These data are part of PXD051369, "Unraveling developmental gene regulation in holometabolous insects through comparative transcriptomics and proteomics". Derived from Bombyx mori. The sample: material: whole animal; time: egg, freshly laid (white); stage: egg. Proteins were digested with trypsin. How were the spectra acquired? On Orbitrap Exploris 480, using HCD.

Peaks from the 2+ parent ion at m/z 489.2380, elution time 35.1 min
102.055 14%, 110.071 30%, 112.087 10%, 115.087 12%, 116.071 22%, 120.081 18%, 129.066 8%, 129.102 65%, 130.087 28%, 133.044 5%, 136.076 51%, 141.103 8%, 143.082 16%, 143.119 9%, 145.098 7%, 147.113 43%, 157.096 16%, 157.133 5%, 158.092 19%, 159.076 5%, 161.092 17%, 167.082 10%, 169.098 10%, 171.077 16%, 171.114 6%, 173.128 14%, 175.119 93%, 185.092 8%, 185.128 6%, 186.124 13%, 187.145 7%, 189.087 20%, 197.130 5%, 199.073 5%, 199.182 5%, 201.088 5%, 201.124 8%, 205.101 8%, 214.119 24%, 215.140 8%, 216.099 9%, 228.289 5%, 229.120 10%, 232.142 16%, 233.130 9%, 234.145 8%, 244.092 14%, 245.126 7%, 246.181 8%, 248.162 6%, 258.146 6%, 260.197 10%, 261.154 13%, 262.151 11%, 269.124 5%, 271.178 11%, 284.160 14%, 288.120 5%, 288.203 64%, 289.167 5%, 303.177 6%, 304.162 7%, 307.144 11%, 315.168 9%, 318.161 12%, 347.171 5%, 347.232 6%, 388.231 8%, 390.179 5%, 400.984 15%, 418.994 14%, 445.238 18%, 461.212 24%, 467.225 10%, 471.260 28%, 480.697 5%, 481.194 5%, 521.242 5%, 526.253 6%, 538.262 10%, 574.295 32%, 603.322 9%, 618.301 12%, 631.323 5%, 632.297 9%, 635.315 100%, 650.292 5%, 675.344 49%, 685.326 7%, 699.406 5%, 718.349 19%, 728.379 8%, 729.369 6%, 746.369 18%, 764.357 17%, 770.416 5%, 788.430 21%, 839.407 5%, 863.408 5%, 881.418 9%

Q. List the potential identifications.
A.
1) GGVEPAYER, 99%

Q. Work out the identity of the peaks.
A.
102.055: imm. E
112.087: imm. R-NH3
136.076: imm. Y
158.092: y1-NH3
175.119: y1
186.124: a3
214.119: b3
304.162: y2
318.161: y5^2
467.225: y3
538.262: y4
635.315: y5
764.357: y6

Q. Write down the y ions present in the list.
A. y1, y2, y3, y4, y5 and y6.